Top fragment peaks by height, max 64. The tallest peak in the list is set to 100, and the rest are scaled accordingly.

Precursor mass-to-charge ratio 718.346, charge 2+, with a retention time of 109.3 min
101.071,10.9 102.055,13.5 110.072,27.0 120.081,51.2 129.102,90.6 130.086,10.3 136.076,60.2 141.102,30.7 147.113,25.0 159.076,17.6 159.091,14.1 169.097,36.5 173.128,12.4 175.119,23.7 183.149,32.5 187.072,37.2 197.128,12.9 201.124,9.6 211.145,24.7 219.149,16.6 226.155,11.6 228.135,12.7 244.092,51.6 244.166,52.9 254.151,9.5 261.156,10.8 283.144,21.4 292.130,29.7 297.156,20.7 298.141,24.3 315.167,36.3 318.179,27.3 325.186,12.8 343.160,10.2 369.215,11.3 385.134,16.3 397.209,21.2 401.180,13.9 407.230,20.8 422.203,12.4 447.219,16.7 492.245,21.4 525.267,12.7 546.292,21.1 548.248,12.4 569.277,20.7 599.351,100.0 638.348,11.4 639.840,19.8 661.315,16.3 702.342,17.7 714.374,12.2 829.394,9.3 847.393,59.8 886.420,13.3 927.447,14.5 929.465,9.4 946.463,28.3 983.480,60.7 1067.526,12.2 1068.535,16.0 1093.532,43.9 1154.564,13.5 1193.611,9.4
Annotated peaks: 102.055 (E immonium); 120.081 (F immonium); 129.102 (y1-H2O); 130.086 (y1-NH3); 147.113 (y1); 159.076 (a2); 159.091 (W immonium); 187.072 (b2); 244.092 (b3); 261.156 (y2); 315.167 (a4); 318.179 (y3); 343.160 (b4); 401.180 (internal VWD); 447.219 (y4); 546.292 (y5); 548.248 (internal FVWD); 661.315 (y6); 847.393 (y7); 946.463 (y8); 1093.532 (y9)
Best candidate: GEGVFVWDVEGNK
Est. probability: 99%
Could also be: -
Formula: C65H94N16O21; Theoretical neutral mass: 1434.6779 Da; Backbone bonds with an ion: 11 of 12; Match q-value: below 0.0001; From protein: Ornithine aminotransferase (DPMN_067559, A0A9D3YVH1); Position in protein: 60-72; Neutral mass: 1434.677 Da; Order taken from the database: G1-E2

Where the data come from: Derived from Dreissena rostriformis bugensis. Experimental condition: material: digestive gland. Proteolysis was carried out with trypsin. The spectra were recorded on Q Exactive HF-X.